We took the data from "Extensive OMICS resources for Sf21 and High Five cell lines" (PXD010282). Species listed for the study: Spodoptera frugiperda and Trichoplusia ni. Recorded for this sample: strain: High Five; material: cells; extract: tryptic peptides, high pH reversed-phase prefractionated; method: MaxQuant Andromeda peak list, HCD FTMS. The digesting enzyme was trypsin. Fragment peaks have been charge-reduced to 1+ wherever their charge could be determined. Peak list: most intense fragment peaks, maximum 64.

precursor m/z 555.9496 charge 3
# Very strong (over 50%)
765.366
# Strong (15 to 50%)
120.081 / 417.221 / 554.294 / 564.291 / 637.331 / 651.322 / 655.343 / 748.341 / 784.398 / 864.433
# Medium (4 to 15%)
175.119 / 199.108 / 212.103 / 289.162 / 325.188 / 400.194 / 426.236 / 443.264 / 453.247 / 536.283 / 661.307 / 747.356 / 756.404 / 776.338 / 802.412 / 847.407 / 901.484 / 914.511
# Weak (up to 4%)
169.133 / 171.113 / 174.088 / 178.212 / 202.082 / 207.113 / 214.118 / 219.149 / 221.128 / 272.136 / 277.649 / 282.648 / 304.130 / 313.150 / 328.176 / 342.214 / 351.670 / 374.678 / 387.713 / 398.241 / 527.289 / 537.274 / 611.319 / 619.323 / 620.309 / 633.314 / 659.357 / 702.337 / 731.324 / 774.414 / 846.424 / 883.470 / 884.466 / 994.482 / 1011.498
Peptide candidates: {"TPNLQTFVNSFQNR": 0.98}
Modified residues: none
Calculated mass: 1664.8271 Da
Error: -0.1 ppm
Share of listed intensity explained: 88%
Backbone bonds with an ion: 12 of 13
Observed mass: 1664.827 Da
Residues whose order the peaks leave open: T1-P2
Matched peaks: F immonium 120.081; a2+ 171.113; NS-CO internal 174.088; y1+ 175.119; b2+ 199.108; NS internal 202.082; PN internal 212.103; VN internal 214.118; y2-NH3+ 272.136; y4++ 282.648; y2+ 289.162; b3+ 313.150; PNL internal 325.188; a4+ 398.241; y3-NH3+ 400.194; y3+ 417.221; b4+ 426.236; PNLQ internal 453.247; b5-H2O+ 536.283; b5+ 554.294; y4+ 564.291; y5-H2O+ 633.314; b6-H2O+ 637.331; y5+ 651.322; b6+ 655.343; y6-H2O+ 747.356; y6-NH3+ 748.341; y6+ 765.366; a7+ 774.414; b7-H2O+ 784.398; b7+ 802.412; y7-H2O+ 846.424; y7-NH3+ 847.407; y7+ 864.433; b8-H2O+ 883.470; b8-H2O+ isotope 884.466; b8+ 901.484; y8-NH3+ 994.482; y8+ 1011.498